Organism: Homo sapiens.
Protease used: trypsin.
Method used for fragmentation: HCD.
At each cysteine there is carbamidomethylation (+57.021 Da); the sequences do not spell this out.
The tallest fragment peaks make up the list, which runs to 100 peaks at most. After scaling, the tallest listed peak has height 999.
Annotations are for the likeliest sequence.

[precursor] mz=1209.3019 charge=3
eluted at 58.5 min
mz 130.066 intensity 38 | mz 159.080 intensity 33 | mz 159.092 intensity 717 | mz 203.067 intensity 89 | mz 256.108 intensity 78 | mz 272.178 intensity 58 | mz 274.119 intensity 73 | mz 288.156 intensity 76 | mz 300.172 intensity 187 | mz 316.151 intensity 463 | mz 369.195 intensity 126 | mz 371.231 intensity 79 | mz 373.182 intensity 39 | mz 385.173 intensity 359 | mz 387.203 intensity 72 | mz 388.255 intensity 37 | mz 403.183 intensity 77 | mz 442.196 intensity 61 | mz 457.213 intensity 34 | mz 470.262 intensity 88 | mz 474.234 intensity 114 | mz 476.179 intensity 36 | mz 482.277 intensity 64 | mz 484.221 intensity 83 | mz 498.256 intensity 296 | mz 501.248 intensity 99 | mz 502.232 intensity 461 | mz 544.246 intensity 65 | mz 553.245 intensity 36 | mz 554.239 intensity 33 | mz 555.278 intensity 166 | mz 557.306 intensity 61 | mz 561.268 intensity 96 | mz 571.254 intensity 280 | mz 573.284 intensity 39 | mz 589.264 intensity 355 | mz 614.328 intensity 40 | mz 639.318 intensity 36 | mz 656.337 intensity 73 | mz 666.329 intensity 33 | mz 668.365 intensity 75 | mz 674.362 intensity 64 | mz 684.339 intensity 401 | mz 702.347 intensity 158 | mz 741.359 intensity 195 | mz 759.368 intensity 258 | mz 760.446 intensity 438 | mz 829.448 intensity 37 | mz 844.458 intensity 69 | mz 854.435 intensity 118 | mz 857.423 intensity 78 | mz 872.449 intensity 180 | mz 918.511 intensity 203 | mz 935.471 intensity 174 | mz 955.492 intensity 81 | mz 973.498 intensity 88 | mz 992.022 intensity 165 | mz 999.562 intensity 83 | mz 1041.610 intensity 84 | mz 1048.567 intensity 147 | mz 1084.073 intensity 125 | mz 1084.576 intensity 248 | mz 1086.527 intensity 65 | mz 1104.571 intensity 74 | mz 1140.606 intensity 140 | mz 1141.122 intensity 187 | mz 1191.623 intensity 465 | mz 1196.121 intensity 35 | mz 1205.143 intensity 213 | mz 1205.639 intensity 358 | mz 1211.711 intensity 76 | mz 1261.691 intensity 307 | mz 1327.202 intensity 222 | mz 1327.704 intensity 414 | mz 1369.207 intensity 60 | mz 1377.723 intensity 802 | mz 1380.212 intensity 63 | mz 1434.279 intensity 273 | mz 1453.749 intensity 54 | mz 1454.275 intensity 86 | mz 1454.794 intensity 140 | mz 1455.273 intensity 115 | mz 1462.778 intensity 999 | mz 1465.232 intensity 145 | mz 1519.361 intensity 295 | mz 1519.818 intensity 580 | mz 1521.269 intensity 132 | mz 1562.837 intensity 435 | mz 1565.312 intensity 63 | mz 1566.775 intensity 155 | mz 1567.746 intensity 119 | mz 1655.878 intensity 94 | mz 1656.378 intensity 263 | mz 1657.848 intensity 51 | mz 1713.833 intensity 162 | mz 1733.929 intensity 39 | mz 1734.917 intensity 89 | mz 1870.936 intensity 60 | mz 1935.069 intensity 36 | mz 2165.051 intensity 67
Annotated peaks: 388.255 -> y3 +QLK, 760.446 -> y6 +PFQ, 918.511 -> y8 +GT, 1104.571 -> y9 +W, 1191.623 -> y10 +S, 1566.775 -> y13 +PYD, 1713.833 -> y14 +F, 857.423 -> y14^2, 935.471 -> y15^2 +R, 992.022 -> y16^2 +L, 1048.567 -> y17^2 +I, 1084.073 -> y18^2 +A, 1140.606 -> y19^2 +L, 1205.143 -> y20^2 +E, 1261.691 -> y21^2 +I, 1327.202 -> y22^2 +M, 1377.723 -> y23^2 +T, 1434.279 -> y24^2 +I, 1462.778 -> y25^2 +G, 1562.837 -> y27^2 +SL, 1655.878 -> y28^2 +W, 203.067 -> b2 +SD, 316.151 -> b3 +I, 502.232 -> b4 +W, 589.264 -> b5 +S, 702.347 -> b6 +L, 759.368 -> b7 +G, 872.449 -> b8 +I, 973.498 -> b9 +T, 371.231 -> y3-NH3, 844.458 -> y7-NH3, 1196.121 -> y20-H2O^2, 1369.207 -> y23-NH3^2, 1453.749 -> y25-H2O^2, 1454.275 -> y25-NH3^2, 484.221 -> b4-H2O, 571.254 -> b5-H2O, 684.339 -> b6-H2O, 741.359 -> b7-H2O, 854.435 -> b8-H2O, 955.492 -> b9-H2O, 1086.527 -> b10-H2O, 288.156 -> a3, 474.234 -> a4, 561.268 -> a5, 256.108 -> int WS-H2O, 272.178 -> int IW-CO, 274.119 -> int WS, 300.172 -> int IW, 369.195 -> int IWS-H2O, 387.203 -> int IWS, 501.248 -> int PFQQ, 614.328 -> int PFQQL, 159.092 -> imm. W, 1084.576 -> y18^2 iso1, 1205.639 -> y20^2 iso1, 1327.704 -> y22^2 iso1, 1656.378 -> y28^2 iso1
Proposed peptides:
* SDIWSLGITMIELAILRFPYDSWGTPFQQLK - 99%
Mass error: +4.1 ppm
Share of listed intensity explained: 74%
Source protein: Dual specificity mitogen-activated protein kinase kinase 6 (MAP2K6, P52564)
Protein positions: 238-268
Taxon: Homo sapiens
Residues whose order the peaks leave open: S1-D2, P19-D21, G24-T25, P26-Q28, Q29-K31